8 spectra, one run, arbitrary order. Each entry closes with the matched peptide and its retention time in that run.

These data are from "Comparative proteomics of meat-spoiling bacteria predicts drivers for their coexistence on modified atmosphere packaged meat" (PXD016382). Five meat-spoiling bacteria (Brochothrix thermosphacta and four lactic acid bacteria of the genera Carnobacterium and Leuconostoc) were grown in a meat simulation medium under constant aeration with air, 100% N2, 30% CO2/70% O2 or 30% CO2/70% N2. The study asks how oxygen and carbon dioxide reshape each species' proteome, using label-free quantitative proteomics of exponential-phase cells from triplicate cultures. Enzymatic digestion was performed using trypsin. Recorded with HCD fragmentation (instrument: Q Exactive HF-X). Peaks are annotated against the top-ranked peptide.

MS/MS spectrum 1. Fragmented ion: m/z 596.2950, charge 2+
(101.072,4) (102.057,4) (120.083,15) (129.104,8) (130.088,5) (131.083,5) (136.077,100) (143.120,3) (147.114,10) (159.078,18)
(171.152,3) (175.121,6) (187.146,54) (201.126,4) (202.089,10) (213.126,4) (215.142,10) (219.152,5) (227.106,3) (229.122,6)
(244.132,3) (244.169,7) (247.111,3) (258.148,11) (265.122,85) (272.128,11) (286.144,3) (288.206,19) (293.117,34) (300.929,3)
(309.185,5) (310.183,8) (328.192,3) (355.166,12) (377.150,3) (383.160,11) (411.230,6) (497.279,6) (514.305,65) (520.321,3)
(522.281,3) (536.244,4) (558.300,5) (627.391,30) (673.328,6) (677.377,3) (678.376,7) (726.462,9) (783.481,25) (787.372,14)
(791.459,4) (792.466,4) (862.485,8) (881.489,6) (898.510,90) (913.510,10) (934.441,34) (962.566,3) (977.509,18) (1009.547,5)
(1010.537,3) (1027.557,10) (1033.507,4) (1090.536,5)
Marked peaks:
m/z 147.114: y1 +K
m/z 310.183: y2 +Y
m/z 411.230: y3 +T
m/z 558.300: y4 +F
m/z 673.328: y5 +D
m/z 787.372: y6 +N
m/z 934.441: y7 +F
m/z 1033.507: y8 +V
m/z 1090.536: y9 +G
m/z 159.078: b2 +TG
m/z 258.148: b3 +V
m/z 129.104: y1-18
m/z 130.088: y1-17
m/z 131.083: a2
m/z 377.150: int(FND)
m/z 120.083: imm(F)
m/z 136.077: imm(Y)
Matches:
- TGVFNDFTYK | 0.99
RT: 48.6 min

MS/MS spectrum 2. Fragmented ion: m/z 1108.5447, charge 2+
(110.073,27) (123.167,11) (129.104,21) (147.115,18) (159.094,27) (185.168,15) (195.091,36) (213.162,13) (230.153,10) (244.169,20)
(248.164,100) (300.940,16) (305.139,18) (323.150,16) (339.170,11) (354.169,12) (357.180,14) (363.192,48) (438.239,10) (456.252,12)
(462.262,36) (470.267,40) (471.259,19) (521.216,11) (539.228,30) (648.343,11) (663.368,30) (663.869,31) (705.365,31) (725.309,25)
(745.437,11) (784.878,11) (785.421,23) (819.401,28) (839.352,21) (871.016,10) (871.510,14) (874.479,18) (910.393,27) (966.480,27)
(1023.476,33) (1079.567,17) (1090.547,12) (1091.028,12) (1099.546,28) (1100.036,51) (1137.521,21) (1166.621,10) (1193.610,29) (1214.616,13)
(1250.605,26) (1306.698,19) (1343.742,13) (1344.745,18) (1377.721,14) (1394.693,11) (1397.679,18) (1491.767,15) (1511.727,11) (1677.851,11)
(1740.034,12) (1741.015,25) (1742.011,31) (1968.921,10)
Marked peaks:
m/z 147.115: y1 +K
m/z 248.164: y2 +T
m/z 363.192: y3 +D
m/z 462.262: y4 +V
m/z 648.343: y5 +W
m/z 705.365: y6 +G
m/z 966.480: y8 +FN
m/z 1079.567: y9 +L
m/z 1193.610: y10 +N
m/z 1306.698: y11 +L
m/z 1377.721: y12 +A
m/z 1491.767: y13 +N
m/z 1677.851: y14 +W
m/z 195.091: b2 +HG
m/z 323.150: b3 +Q
m/z 539.228: b5 +SE
m/z 725.309: b6 +W
m/z 839.352: b7 +N
m/z 910.393: b8 +A
m/z 1023.476: b9 +L
m/z 1137.521: b10 +N
m/z 1250.605: b11 +L
m/z 1397.679: b12 +F
m/z 1511.727: b13 +N
m/z 784.878: b14(2+) +G
m/z 1968.921: b17 +WVD
m/z 129.104: y1-18
m/z 230.153: y2-18
m/z 305.139: b3-18
m/z 521.216: b5-18
m/z 1099.546: parent-18(2+)
m/z 1100.036: parent-17(2+)
m/z 110.073: imm(H)
m/z 159.094: imm(W)
Matches:
- HGQSEWNALNLFNGWVDTK | 0.99
RT: 61.6 min

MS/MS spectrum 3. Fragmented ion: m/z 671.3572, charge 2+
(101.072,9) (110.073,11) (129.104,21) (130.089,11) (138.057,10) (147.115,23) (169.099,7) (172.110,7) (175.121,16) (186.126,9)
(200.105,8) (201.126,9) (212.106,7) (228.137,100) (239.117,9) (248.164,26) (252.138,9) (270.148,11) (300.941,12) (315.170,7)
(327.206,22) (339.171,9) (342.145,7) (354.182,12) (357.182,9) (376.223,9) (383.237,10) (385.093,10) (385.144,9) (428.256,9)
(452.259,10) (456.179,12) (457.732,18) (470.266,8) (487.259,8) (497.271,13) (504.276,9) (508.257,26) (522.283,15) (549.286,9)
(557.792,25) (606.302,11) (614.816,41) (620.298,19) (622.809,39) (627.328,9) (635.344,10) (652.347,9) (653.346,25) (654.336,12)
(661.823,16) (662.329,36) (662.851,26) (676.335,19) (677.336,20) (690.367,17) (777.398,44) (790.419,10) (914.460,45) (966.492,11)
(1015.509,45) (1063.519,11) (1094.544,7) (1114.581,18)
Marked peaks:
m/z 147.115: y1 +K
m/z 248.164: y2 +T
m/z 376.223: y3 +Q
m/z 690.367: y5 +WQ
m/z 777.398: y6 +S
m/z 914.460: y7 +H
m/z 457.732: y7(2+)
m/z 1015.509: y8 +T
m/z 508.257: y8(2+)
m/z 1114.581: y9 +V
m/z 557.792: y9(2+)
m/z 614.816: y10(2+) +N
m/z 228.137: b2 +IN
m/z 327.206: b3 +V
m/z 428.256: b4 +T
m/z 652.347: b6 +HS
m/z 966.492: b8 +WQ
m/z 1094.544: b9 +Q
m/z 129.104: y1-18
m/z 130.089: y1-17
m/z 487.259: y4-17
m/z 606.302: y10-17(2+)
m/z 201.126: int(VT)
m/z 239.117: int(TH)
m/z 315.170: int(NVT)
m/z 101.072: imm(Q)
m/z 110.073: imm(H)
Matches:
- INVTHSWQQTK | 0.99
RT: 32.7 min

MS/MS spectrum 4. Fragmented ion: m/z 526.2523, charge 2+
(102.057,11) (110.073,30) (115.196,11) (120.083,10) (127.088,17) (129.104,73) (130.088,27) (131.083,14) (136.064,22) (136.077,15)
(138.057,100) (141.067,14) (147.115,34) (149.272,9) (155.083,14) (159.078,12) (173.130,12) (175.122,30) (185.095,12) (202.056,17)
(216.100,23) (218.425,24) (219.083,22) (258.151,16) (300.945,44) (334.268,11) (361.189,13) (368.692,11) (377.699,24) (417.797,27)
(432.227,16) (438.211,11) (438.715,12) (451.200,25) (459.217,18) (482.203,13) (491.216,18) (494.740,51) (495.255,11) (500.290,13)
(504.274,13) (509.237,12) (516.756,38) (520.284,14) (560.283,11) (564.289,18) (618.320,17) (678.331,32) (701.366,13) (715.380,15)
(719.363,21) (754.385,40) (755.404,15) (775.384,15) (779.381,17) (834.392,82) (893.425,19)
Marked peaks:
m/z 175.122: y1 +R
m/z 451.200: y3 +EM(+15.99)
m/z 564.289: y4 +I
m/z 678.331: y5 +N
m/z 779.381: y6 +T
m/z 893.425: y7 +N
m/z 159.078: b2 +AS
m/z 500.290: y4-64
m/z 715.380: y6-64
m/z 438.211: y7-18(2+)
m/z 141.067: b2-18
m/z 131.083: a2
m/z 102.057: imm(E)
m/z 438.715: y7-18(2+) isotope
Matches:
- ASNTNIEM(+15.99)R | 0.99
Another precursor seems to contribute: AM(+15.99)DTNDIEK (2+, m/z 526.74): y1 147.115, b2 219.083, y4 504.274, y5 618.320, y6 719.363, y7 834.392
RT: 24.4 min

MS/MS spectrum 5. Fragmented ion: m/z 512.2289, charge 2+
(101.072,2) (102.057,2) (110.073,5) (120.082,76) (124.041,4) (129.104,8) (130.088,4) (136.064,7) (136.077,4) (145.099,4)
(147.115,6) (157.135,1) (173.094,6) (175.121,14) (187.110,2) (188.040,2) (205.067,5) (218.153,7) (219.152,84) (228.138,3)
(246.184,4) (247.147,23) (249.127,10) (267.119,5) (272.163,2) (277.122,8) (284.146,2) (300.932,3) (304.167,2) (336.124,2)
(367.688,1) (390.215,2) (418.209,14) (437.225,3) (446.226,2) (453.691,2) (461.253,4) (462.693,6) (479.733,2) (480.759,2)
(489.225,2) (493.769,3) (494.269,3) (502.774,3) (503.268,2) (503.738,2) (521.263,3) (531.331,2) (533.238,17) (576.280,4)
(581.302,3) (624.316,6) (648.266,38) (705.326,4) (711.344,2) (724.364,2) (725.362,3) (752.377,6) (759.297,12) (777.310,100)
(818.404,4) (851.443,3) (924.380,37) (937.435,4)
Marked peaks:
m/z 175.121: y1 +R
m/z 304.167: y2 +E
m/z 418.209: y3 +N
m/z 533.238: y4 +D
m/z 267.119: y4(2+)
m/z 648.266: y5 +D
m/z 777.310: y6 +E
m/z 924.380: y7 +F
m/z 462.693: y7(2+)
m/z 247.147: b2 +VF
m/z 759.297: y6-18
m/z 453.691: y7-18(2+)
m/z 219.152: a2
m/z 249.127: int(FE-28)
m/z 277.122: int(FE)
m/z 102.057: imm(E)
m/z 120.082: imm(F)
Matches:
- VFEDDNER | 0.99
RT: 27.1 min

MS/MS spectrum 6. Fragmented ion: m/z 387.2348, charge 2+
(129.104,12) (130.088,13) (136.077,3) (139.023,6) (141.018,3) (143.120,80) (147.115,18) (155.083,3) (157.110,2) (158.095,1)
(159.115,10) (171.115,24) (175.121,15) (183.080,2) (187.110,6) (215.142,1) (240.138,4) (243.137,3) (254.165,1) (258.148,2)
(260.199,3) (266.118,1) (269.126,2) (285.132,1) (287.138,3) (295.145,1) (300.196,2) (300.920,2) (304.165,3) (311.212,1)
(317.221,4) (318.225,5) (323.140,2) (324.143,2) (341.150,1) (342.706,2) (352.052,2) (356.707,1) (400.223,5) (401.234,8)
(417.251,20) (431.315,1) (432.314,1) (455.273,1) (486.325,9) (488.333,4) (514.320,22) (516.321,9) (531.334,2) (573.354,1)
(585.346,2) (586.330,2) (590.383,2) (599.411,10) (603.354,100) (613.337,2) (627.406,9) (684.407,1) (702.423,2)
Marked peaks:
m/z 175.121: y1 +R
m/z 304.165: y2 +E
m/z 417.251: y3 +L
m/z 516.321: y4 +V
m/z 603.354: y5 +S
m/z 702.423: y6 +V
m/z 171.115: b2 +AV
m/z 258.148: b3 +S
m/z 157.110: y1-18
m/z 158.095: y1-17
m/z 287.138: y2-17
m/z 400.223: y3-17
m/z 585.346: y5-18
m/z 586.330: y5-17
m/z 684.407: y6-18
m/z 342.706: y6-18(2+)
m/z 240.138: b3-18
m/z 143.120: a2
m/z 159.115: int(VS-28)
m/z 187.110: int(VS)
m/z 215.142: int(LE-28)
m/z 243.137: int(LE)
m/z 300.196: int(SVL)
Matches:
- AVSVLER | 0.99
RT: 34.0 min

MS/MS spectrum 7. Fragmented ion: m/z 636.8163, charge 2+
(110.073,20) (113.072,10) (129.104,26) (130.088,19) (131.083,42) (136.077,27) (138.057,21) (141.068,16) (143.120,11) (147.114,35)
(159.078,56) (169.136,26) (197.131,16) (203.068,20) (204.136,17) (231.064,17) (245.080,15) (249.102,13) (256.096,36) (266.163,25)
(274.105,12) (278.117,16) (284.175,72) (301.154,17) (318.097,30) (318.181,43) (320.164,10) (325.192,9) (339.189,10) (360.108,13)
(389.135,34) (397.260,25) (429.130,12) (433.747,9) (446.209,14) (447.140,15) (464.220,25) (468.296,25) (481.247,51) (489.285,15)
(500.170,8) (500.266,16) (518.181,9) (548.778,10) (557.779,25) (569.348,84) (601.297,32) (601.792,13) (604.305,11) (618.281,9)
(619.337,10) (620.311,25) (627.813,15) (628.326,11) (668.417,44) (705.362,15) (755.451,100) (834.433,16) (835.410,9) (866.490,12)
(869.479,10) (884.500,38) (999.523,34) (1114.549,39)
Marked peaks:
m/z 147.114: y1 +K
m/z 284.175: y2 +H
m/z 397.260: y3 +L
m/z 468.296: y4 +A
m/z 569.348: y5 +T
m/z 668.417: y6 +V
m/z 755.451: y7 +S
m/z 884.500: y8 +E
m/z 999.523: y9 +D
m/z 500.266: y9(2+)
m/z 1114.549: y10 +D
m/z 557.779: y10(2+)
m/z 601.297: y11(2+) +S
m/z 159.078: b2 +AS
m/z 274.105: b3 +D
m/z 389.135: b4 +D
m/z 518.181: b5 +E
m/z 129.104: y1-18
m/z 130.088: y1-17
m/z 266.163: y2-18
m/z 866.490: y8-18
m/z 433.747: y8-18(2+)
m/z 548.778: y10-18(2+)
m/z 141.068: b2-18
m/z 256.096: b3-18
m/z 500.170: b5-18
m/z 131.083: a2
m/z 627.813: parent-18(2+)
m/z 203.068: int(SD)
m/z 231.064: int(DD)
m/z 245.080: int(DE)
m/z 318.097: int(SDD)
m/z 360.108: int(DDE)
m/z 447.140: int(SDDE)
m/z 110.073: imm(H)
Matches:
- ASDDESVTALHK | 0.99
RT: 28.7 min

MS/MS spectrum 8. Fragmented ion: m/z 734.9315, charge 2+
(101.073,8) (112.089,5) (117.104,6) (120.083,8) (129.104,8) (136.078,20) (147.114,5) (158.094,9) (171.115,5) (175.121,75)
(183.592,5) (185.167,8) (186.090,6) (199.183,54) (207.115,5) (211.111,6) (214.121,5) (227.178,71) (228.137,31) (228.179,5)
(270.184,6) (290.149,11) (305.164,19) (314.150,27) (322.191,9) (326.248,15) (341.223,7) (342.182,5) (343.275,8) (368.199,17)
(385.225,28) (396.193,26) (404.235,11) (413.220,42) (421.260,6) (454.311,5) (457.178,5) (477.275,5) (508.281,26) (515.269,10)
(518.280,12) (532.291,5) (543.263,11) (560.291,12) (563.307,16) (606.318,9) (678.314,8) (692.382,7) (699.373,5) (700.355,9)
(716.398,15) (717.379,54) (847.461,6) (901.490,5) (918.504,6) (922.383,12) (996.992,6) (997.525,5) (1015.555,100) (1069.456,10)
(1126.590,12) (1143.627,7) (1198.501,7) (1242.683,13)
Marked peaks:
m/z 147.114: y1 +K
m/z 477.275: y5
m/z 606.318: y6 +E
m/z 847.461: y8 +LQ
m/z 918.504: y9 +A
m/z 1015.555: y10 +P
m/z 508.281: y10(2+)
m/z 1143.627: y11 +Q
m/z 1242.683: y12 +V
m/z 227.178: b2 +LI
m/z 326.248: b3 +V
m/z 454.311: b4 +Q
m/z 129.104: y1-18
m/z 1126.590: y11-17
m/z 563.307: y11-18(2+)
m/z 199.183: a2
m/z 341.223: int(IVQ)
m/z 101.073: imm(Q)
m/z 228.179: b2 isotope
Matches:
- LIVQPALQEAGTTK | 0.99
RT: 43.8 min